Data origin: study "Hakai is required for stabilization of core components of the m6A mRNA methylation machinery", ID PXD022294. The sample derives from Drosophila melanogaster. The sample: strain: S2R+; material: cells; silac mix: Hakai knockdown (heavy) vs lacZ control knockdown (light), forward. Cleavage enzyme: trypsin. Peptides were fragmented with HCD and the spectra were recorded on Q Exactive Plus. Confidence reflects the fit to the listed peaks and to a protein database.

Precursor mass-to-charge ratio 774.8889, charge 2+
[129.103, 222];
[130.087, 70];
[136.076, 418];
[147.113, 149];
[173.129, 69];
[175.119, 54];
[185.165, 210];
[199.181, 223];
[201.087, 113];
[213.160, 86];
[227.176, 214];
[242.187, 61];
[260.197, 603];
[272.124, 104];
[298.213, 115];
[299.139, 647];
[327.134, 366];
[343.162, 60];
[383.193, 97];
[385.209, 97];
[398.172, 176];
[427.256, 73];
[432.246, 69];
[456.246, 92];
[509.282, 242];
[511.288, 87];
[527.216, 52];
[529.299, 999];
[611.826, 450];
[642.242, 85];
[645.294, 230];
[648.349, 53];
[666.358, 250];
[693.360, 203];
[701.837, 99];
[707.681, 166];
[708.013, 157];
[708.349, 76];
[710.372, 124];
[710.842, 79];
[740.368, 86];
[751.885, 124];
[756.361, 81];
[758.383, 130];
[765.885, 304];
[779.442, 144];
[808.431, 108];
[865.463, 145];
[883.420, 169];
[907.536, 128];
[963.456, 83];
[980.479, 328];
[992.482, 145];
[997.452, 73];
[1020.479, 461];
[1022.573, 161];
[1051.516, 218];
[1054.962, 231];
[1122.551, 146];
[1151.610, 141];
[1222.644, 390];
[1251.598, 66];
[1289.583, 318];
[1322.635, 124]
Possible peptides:
1) YYAEDKLHPGDLK [99%]
Modified residues: none | Molecular formula: C71H105N17O22 | Calculated mass: 1547.7620 Da | Precursor mass error: +0.8 ppm | Bond coverage: 11 of 12 | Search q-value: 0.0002 | Neutral mass: 1547.763 Da | Order taken from the database: G10-D11
Identified fragments:
[129.103, 222] "y1-H2O+";
[130.087, 70] "y1-NH3+";
[136.076, 418] "immonium Y";
[147.113, 149] "y1+";
[173.129, 69] "none";
[175.119, 54] "none";
[185.165, 210] "none";
[199.181, 223] "none";
[201.087, 113] "AE internal";
[213.160, 86] "none";
[227.176, 214] "none";
[242.187, 61] "y2-H2O+";
[260.197, 603] "y2+";
[272.124, 104] "none";
[298.213, 115] "none";
[299.139, 647] "a2+";
[327.134, 366] "b2+";
[343.162, 60] "none";
[383.193, 97] "PGDL internal";
[385.209, 97] "none";
[398.172, 176] "b3+";
[427.256, 73] "none";
[432.246, 69] "y4+";
[456.246, 92] "none";
[509.282, 242] "none";
[511.288, 87] "y5-H2O+";
[527.216, 52] "b4+";
[529.299, 999] "y5+";
[611.826, 450] "y11++";
[642.242, 85] "b5+";
[645.294, 230] "b11++";
[648.349, 53] "y6-H2O+";
[666.358, 250] "y6+";
[693.360, 203] "y12++";
[701.837, 99] "b12++";
[707.681, 166] "none";
[708.013, 157] "none";
[708.349, 76] "none";
[710.372, 124] "none";
[710.842, 79] "none";
[740.368, 86] "none";
[751.885, 124] "none";
[756.361, 81] "none";
[758.383, 130] "none";
[765.885, 304] "parent-H2O++";
[779.442, 144] "y7+";
[808.431, 108] "none";
[865.463, 145] "none";
[883.420, 169] "b7+";
[907.536, 128] "y8+";
[963.456, 83] "none";
[980.479, 328] "none";
[992.482, 145] "a8+";
[997.452, 73] "none";
[1020.479, 461] "b8+";
[1022.573, 161] "y9+";
[1051.516, 218] "none";
[1054.962, 231] "none";
[1122.551, 146] "none";
[1151.610, 141] "y10+";
[1222.644, 390] "y11+";
[1251.598, 66] "none";
[1289.583, 318] "b11+";
[1322.635, 124] "none"